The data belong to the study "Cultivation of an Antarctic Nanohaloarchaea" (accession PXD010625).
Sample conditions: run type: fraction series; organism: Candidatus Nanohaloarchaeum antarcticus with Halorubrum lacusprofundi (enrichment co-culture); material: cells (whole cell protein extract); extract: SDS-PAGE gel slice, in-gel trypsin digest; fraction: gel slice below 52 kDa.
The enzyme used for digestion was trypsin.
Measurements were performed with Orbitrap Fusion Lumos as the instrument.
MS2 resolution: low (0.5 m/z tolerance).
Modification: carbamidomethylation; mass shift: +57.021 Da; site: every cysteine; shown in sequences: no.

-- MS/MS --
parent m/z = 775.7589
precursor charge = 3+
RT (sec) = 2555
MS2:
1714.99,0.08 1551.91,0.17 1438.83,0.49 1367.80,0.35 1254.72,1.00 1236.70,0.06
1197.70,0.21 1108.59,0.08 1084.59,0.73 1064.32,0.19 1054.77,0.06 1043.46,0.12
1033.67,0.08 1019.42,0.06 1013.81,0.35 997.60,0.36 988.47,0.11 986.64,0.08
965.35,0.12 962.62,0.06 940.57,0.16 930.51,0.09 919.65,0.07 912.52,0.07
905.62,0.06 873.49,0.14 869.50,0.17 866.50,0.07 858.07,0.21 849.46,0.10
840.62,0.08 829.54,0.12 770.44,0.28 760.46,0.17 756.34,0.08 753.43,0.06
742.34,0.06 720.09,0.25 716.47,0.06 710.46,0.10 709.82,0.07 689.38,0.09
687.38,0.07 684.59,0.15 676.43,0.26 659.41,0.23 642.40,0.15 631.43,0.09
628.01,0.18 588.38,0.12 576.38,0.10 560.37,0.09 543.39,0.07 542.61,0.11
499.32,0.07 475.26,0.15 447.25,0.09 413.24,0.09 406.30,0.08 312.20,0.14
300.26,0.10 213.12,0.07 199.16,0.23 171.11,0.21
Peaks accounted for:
406.30,y4
642.40,y6 +HV
770.44,y7 +Q
869.50,y8 +V
940.57,y9 +A
997.60,y10 +G
499.32,y10++
1084.59,y11 +S
1197.70,y12 +I
1254.72,y13 +G
628.01,y13++
1367.80,y14 +I
1438.83,y15 +A
1551.91,y16 +I
1714.99,y17 +Y
858.07,y17++
965.35,y19++ +DV
1013.81,y20++ +P
1064.32,y21++ +T
709.82,y21+++
199.16,b2 +VV
300.26,b3 +T
753.43,y7-NH3
1236.70,y13-H2O
756.34,b7-H2O
171.11,a2
684.59,y14++ or b14-H2O++
720.09,y15++ or b15-H2O++
849.46,y17-NH3++ or y17-H2O++
Peptide candidates:
1. VVTPDVYIAIGISGAVQHVAGMK (99%)
Mods: none
Molecular formula: C105H173N27O30S
Theoretical neutral mass: 2324.2562 Da
Precursor mass error: -0.6 ppm
Explained intensity: 66%
Bonds covered: 16 of 22
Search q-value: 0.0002
Neutral mass: 2324.255 Da